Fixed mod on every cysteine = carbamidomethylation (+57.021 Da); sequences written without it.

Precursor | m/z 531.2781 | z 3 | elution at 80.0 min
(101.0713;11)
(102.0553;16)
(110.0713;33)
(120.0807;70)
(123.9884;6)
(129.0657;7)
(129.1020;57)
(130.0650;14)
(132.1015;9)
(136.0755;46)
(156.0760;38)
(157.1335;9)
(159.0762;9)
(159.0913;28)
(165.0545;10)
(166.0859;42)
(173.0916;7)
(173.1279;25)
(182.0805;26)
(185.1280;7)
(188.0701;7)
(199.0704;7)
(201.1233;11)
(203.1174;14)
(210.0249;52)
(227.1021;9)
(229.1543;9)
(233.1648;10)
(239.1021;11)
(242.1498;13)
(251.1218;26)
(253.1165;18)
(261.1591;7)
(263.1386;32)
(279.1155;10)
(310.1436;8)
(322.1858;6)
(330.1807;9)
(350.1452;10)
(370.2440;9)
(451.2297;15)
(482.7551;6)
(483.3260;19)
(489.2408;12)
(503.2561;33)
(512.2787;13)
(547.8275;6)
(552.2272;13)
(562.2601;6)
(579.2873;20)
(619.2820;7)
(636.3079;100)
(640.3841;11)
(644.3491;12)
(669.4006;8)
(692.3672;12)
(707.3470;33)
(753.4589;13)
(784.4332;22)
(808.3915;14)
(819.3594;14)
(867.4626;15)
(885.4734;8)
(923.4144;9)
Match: KLQIWDTAGQERF, probability 95%
Modified residues: none; Molecular formula: C72H110N20O21; Monoisotopic mass: 1590.8154 Da; Mass error: -1.9 ppm; Backbone bonds with an ion: 10 of 12; Precursor neutral mass: 1590.812 Da; Peptide ends: one end was not made by the enzyme; Residues whose order the peaks leave open: K1-Q3
Fragment matches: 101.0713 (imm Q), 102.0553 (imm E), 120.0807 (imm F), 159.0913 (imm W), 166.0859 (y(1)), 233.1648 (b(4)-H2O++), 310.1436 (y(5)-NH3++), 322.1858 (y(2)), 370.2440 (b(3)), 451.2297 (y(3)), 483.3260 (b(4)), 562.2601 (y(4)-NH3), 579.2873 (y(4)), 619.2820 (y(5)-NH3), 636.3079 (y(5)), 669.4006 (b(5)), 707.3470 (y(6)), 784.4332 (b(6)), 808.3915 (y(7)), 867.4626 (b(7)-H2O), 885.4734 (b(7)), 923.4144 (y(8))

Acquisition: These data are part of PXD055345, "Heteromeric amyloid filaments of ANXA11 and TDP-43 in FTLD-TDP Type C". Source species: Homo sapiens. Conditions of this sample: material: prefrontal cortex, sarkosyl-insoluble filament extract; clinical group: FTLD-TDP type C; extract: sarkosyl-insoluble, chymotrypsin digest; fraction: 4. The peptides result from digestion with chymotrypsin. Recorded with HCD fragmentation (instrument: Q Exactive Plus).